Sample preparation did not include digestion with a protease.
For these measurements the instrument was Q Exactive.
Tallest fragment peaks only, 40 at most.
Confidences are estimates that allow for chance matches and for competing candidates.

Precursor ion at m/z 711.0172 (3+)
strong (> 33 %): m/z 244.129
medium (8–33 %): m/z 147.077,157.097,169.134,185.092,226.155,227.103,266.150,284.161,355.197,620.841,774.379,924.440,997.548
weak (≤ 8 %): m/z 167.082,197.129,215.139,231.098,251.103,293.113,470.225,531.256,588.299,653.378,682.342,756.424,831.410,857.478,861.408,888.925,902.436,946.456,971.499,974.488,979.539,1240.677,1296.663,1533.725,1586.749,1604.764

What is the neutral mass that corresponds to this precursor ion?
Applying (m/z − 1.00728) × 3 yields 2130.030 Da.

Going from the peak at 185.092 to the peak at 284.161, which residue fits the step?
For a gap of 99.069, the match is valine (V), with residue mass 99.068.

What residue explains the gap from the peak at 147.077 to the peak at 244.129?
Observed difference: 97.052. Matching residue: proline (P). Residue mass: 97.053.

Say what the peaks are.
147.08 → y1
244.13 → y2
588.30 → y5
774.38 → y6
902.44 → y7
1240.68 → y10
620.84 → y10(2+)
831.41 → y13(2+)
888.93 → y14(2+)
924.44 → y15(2+)
185.09 → b2
284.16 → b3
355.20 → b4
470.23 → b5
227.10 → y2-NH3
167.08 → b2-H2O
266.15 → b3-H2O
157.10 → a2
169.13 → PV-CO internal
197.13 → PV internal
226.16 → PK internal
293.11 → YE internal
531.26 → WSKE internal
653.38 → PKIQW internal

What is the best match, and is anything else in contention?
SPVADYEEPKIQWSKEPQ, probability 99%

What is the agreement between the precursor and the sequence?
Using the theoretical m/z of 711.0163, one obtains an error of +1.3 ppm.

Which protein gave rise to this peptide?
Low affinity immunoglobulin gamma Fc region receptor III-A (Fcgr4, A0A0B4J1G0, Mus musculus), residues 230 to 247.

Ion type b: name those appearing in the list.
b2, b3, b4 and b5.

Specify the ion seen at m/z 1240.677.
The peak at m/z 1240.677 comes from y10, that is, the last 10 residues (PKIQWSKEPQ), charge 1+.